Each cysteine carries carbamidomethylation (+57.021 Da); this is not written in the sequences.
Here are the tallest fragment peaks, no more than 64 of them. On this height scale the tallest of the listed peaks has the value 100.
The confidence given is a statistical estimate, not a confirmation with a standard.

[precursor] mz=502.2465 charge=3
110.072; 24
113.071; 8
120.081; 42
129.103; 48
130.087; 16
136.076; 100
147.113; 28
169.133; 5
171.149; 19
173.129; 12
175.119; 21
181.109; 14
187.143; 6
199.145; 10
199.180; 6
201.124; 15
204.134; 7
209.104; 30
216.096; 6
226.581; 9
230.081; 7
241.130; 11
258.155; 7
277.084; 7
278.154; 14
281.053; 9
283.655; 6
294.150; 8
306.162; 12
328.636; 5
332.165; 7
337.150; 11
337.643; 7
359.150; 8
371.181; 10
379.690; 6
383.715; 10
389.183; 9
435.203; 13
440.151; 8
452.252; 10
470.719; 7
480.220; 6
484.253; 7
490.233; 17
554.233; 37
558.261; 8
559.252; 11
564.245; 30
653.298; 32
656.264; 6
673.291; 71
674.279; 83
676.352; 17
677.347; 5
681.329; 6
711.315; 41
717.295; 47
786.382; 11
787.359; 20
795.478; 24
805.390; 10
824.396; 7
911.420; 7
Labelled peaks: 110.072 is Imm-H; 120.081 is Imm-F; 175.119 is y1; 306.162 is y2; 332.165 is b6-H2O(2+); 435.203 is y3; 564.245 is y4; 681.329 is b6; 711.315 is y5; 824.396 is y6; 911.420 is y7
Candidates:
1. HKQEASLFEEMR - 0.98
Bond coverage: 7 of 11 | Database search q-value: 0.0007 | Measured neutral mass: 1503.718 Da

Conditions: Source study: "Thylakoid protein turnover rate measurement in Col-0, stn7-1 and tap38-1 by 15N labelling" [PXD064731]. The sample was sourced from Arabidopsis thaliana. Conditions of this sample: strain: Col-0; genotype: wild type; treatment: 15N metabolic labelling. Cleaved with trypsin. Instrument: Orbitrap Exploris 240 (fragmentation by HCD).